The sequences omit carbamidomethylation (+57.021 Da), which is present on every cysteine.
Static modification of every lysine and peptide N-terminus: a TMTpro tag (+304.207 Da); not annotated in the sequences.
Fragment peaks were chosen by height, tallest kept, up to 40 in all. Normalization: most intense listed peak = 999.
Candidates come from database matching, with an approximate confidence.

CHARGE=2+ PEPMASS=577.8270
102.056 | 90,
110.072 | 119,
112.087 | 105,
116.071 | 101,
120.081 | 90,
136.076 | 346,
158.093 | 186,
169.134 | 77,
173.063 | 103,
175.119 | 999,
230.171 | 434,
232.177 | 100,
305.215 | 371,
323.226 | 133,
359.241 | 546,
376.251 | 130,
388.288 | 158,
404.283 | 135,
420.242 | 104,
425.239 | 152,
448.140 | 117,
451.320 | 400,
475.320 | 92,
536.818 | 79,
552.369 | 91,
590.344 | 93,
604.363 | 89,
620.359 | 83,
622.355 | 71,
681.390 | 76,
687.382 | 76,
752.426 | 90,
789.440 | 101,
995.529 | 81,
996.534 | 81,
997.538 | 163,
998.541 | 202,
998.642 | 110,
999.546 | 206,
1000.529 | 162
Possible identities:
#1 GTFAAIDR [90%]
PTMs: only the fixed ones; Formula: C45[13C]7H84N12[15N]2O15; Theoretical neutral mass: 1153.6416 Da; Error: -1.9 ppm; Bond coverage: 3 of 7; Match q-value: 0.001; Observed mass: 1153.639 Da
Assigned peaks:
102.056 | 90 <none>,
110.072 | 119 <none>,
112.087 | 105 <imm. R-NH3>,
116.071 | 101 <none>,
120.081 | 90 <imm. F>,
136.076 | 346 <none>,
158.093 | 186 <y1-NH3>,
169.134 | 77 <none>,
173.063 | 103 <none>,
175.119 | 999 <y1>,
230.171 | 434 <none>,
232.177 | 100 <none>,
305.215 | 371 <cleaved tag>,
323.226 | 133 <none>,
359.241 | 546 <none>,
376.251 | 130 <none>,
388.288 | 158 <none>,
404.283 | 135 <none>,
420.242 | 104 <none>,
425.239 | 152 <none>,
448.140 | 117 <none>,
451.320 | 400 <none>,
475.320 | 92 <none>,
536.818 | 79 <none>,
552.369 | 91 <none>,
590.344 | 93 <none>,
604.363 | 89 <none>,
620.359 | 83 <none>,
622.355 | 71 <none>,
681.390 | 76 <b4>,
687.382 | 76 <none>,
752.426 | 90 <b5>,
789.440 | 101 <none>,
995.529 | 81 <none>,
996.534 | 81 <none>,
997.538 | 163 <none>,
998.541 | 202 <none>,
998.642 | 110 <none>,
999.546 | 206 <none>,
1000.529 | 162 <none>

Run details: The sample is from Arabidopsis thaliana. Proteins were proteolysed with trypsin. How were the spectra acquired? On Q Exactive HF, using HCD.